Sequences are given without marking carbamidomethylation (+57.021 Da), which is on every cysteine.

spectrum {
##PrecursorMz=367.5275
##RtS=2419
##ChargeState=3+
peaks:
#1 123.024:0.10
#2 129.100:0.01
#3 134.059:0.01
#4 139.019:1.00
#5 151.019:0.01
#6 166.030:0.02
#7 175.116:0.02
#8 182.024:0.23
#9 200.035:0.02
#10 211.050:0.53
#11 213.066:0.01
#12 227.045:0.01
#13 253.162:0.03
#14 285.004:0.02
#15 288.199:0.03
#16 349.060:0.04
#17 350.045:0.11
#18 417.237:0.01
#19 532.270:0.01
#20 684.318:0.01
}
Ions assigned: 175.116 y1, 253.162 b2-NH3, 288.199 y2, 532.270 y4, 684.318 b6
ID: LRPSDDELR (strong)
Modified residues: none | Chemical formula: C45H77N15O17 | Calculated monoisotopic mass: 1099.5622 Da | Intensity explained: 4% | Backbone bonds with an ion: 4 of 8 | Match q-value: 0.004 | Measured neutral mass: 1099.561 Da | Order not shown by the fragments: L1-D5

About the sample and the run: Experimental condition: organism: Nicotiana benthamiana. The digesting enzyme was trypsin. For these measurements the instrument was Orbitrap Exploris 480 and fragmentation was done by HCD.